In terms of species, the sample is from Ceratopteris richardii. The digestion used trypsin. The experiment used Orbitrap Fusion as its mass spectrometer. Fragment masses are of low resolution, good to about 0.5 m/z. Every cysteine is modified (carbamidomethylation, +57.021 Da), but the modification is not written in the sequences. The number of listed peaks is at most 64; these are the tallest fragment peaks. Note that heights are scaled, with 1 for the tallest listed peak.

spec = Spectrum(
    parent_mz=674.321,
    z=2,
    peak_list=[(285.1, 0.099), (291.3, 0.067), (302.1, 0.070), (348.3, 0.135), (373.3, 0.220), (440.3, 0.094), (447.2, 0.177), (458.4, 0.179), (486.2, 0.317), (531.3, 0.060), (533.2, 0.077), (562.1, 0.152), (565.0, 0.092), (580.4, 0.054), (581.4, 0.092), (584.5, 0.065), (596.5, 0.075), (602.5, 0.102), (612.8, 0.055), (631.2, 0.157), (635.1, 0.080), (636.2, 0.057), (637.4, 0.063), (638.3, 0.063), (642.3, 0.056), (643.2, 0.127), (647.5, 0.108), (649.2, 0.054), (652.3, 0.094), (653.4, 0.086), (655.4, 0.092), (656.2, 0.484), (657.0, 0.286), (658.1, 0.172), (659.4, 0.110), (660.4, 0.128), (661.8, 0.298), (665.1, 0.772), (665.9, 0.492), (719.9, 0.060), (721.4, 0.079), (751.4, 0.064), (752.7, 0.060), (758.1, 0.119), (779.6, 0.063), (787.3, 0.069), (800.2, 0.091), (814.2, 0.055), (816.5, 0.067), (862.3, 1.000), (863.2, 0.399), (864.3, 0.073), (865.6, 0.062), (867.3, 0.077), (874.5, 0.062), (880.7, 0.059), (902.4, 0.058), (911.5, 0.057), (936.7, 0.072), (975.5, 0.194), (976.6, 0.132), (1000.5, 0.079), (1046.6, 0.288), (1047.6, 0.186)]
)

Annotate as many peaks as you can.
291.3 y(3)
348.3 y(4)
447.2 y(5)
862.3 y(8)
975.5 y(9)
1046.6 y(10)
581.4 y(11)++
302.1 b(2)
373.3 b(3)
486.2 b(4)
1000.5 b(8)
665.1 parent-H2O++
863.2 y(8) 13C
976.6 y(9) 13C
1047.6 y(10) 13C

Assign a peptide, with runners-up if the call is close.
WDAIWNDVGSGK (99%)

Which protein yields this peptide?
MACPF domain-containing protein (KP509_30G052000, A0A8T2R471), residues 410 to 421.

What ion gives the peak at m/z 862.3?
At m/z 862.3 the ion is y(8), which denotes the last 8 residues (WNDVGSGK), charge 1+.

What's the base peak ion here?
The peak at m/z 862.3 is y(8): the last 8 residues (WNDVGSGK), charge 1+.